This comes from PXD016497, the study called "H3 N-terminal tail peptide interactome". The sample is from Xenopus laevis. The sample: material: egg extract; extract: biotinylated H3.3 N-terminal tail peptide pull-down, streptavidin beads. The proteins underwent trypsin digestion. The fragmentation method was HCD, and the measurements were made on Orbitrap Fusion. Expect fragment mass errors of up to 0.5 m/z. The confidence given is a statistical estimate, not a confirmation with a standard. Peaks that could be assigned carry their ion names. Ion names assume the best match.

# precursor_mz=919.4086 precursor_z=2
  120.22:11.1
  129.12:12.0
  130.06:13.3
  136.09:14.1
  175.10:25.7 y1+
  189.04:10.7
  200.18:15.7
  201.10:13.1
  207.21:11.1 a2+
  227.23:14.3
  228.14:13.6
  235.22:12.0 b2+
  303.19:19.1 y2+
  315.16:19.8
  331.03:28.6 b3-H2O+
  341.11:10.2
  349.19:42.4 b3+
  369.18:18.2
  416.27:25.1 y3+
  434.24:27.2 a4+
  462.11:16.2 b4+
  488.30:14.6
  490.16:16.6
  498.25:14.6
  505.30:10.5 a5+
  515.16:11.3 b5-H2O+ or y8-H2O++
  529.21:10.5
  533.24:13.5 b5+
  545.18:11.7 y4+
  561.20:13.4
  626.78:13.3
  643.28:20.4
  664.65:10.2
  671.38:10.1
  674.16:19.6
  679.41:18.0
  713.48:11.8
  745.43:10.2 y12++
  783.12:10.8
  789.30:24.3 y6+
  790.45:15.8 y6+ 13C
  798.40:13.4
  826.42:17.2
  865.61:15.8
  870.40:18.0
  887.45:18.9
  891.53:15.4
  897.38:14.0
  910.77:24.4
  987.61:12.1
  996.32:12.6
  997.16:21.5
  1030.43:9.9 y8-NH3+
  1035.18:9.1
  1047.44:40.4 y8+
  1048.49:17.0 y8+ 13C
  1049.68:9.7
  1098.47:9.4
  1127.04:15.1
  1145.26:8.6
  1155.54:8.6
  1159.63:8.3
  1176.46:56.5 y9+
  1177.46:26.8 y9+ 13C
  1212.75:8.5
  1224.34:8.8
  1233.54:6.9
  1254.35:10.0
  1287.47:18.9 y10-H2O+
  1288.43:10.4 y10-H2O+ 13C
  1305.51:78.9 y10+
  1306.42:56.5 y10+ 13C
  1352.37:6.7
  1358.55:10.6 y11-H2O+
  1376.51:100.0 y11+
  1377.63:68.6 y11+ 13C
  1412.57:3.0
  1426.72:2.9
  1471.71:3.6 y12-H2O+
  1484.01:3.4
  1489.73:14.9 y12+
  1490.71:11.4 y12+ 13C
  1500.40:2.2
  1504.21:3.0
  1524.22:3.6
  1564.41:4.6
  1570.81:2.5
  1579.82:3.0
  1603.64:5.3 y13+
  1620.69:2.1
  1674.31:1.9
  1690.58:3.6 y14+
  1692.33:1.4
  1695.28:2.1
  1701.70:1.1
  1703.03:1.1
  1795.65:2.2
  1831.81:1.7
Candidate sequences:
#1 FSNLAEEEEDEELQR: very strong
Mods: none
Formula: C76H116N20O33
Precursor mass error: +0.7 ppm
Share of listed intensity explained: 55%
Bonds covered: 12 of 14
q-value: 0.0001
Taxon: Xenopus laevis
Precursor neutral mass: 1836.803 Da
Order taken from the database: D10-E11